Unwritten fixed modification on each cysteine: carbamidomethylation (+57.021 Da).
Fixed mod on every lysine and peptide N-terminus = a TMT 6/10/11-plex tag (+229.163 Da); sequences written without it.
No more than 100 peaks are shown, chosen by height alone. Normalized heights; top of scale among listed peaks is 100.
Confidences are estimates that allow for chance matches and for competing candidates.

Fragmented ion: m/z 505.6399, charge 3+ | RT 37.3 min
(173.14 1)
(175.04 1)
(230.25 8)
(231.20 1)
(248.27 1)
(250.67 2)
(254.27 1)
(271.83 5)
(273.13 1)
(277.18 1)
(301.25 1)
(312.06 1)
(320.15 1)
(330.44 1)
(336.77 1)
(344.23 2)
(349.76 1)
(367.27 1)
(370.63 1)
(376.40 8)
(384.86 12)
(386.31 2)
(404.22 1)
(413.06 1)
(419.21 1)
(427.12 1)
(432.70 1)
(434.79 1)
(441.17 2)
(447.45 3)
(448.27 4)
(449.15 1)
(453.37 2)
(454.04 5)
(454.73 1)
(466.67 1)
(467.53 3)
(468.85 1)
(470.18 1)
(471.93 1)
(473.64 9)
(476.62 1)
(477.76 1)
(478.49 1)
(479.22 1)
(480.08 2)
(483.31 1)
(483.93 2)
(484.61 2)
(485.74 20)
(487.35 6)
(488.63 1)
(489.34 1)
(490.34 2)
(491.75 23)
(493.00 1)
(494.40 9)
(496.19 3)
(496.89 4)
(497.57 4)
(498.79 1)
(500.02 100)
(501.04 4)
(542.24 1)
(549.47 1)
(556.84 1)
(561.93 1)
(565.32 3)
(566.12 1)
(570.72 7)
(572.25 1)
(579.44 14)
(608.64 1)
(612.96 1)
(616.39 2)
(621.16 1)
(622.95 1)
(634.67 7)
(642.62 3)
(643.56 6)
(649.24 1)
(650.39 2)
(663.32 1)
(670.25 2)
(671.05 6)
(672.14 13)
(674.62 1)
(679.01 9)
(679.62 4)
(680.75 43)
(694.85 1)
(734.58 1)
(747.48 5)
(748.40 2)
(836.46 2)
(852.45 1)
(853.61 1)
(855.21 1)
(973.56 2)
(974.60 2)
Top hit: RRPEIEEK [good, 95%]
Mods: only the fixed ones
Monoisotopic mass: 1513.8982 Da
Precursor mass error: -0.2 ppm
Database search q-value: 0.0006
Protein match: ATP-dependent RNA helicase DEAH13 (PAPYR_4964, A0ABQ8UIW9)
Protein positions: 148-155
Observed mass: 1513.898 Da
Order not shown by the fragments: P3-E4, I5-E7
Fragment assignments:
| m/z | ion |
|---|---|
| 271.83 | b(2)^2 |
| 376.40 | y(1) |
| 384.86 | b(4)^2 |
| 386.31 | b(1) |
| 496.89 | b(6)-H2O^2 |
| 500.02 | parent-H2O^3 |
| 565.32 | y(7)^2 |
| 747.48 | y(4) |
| 748.40 | y(4) M+1 |
| 973.56 | y(6) |

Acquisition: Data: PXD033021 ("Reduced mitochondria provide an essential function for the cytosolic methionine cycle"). Organism: Paratrimastix pyriformis. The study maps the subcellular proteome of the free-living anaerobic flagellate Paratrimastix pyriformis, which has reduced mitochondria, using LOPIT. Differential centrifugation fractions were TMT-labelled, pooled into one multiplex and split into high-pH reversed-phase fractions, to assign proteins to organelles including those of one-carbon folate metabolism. The sample: material: cells; tmt channels: differential centrifugation subcellular fractions (LOPIT). Digested with trypsin. Setup: Orbitrap Fusion, CID. The fragment scans are low resolution (about ±0.5 m/z).